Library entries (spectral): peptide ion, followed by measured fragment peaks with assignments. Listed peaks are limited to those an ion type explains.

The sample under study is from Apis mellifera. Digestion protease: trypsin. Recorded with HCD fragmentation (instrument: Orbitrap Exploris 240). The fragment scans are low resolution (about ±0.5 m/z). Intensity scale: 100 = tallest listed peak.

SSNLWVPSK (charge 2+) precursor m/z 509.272
129.24 18 y1-H2O+
147.26 35 y1+
157.16 7 b2-H2O+
159.19 13 W immonium
175.19 14 b2+
234.23 19 y2+
261.22 5 a3+
271.21 5 b3-H2O+
289.17 10 b3+
313.25 8 y3-H2O+
331.28 100 y3+
374.26 5 a4+
402.27 6 b4+
412.24 5 y4-H2O+
430.33 19 y4+
431.32 5 y4+ 13C
616.45 10 y5+
729.48 4 y6+
Certainty: high

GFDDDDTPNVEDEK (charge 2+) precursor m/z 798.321
129.22 7 y1-H2O+
130.19 7 y1-NH3+
147.22 9 y1+
177.19 100 a2+
205.18 33 b2+
258.18 16 y2-H2O+
276.23 18 y2+
320.21 14 b3+
391.25 18 y3+
392.25 4 y3+ 13C
502.25 11 y4-H2O+
520.27 27 y4+
521.29 8 y4+ 13C
619.35 13 y5+
620.25 5 y5+ 13C
733.45 8 y6+
813.43 5 y7-NH3+
830.53 57 y7+
831.47 24 y7+ 13C
931.51 12 y8+
932.49 9 y8+ 13C
1046.58 9 y9+
1047.60 4 y9+ 13C
1161.62 6 y10+
1162.56 4 y10+ 13C
1276.70 5 y11+
1391.69 4 y12+
Certainty: high

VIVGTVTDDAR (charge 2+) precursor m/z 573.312
157.12 29 y1-H2O+
175.15 36 y1+
185.28 100 a2+
213.18 47 b2+
229.18 40 y2-NH3+
246.21 36 y2+
284.21 21 a3+
341.36 12 a4+
361.19 13 y3+
577.38 19 y5+
834.49 36 y8+
835.52 16 y8+ 13C
933.57 43 y9+
934.57 15 y9+ 13C
Certainty: high

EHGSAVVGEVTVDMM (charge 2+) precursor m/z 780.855
150.15 61 y1+
249.21 63 b2-H2O+
267.17 56 b2+
281.12 51 y2+
324.24 52 b3+
393.23 53 b4-H2O+
411.26 53 b4+
464.19 73 b5-H2O+
482.37 53 b5+
553.33 88 a6+
581.29 100 b6+
680.36 57 b7+
866.40 69 b9+
Certainty: high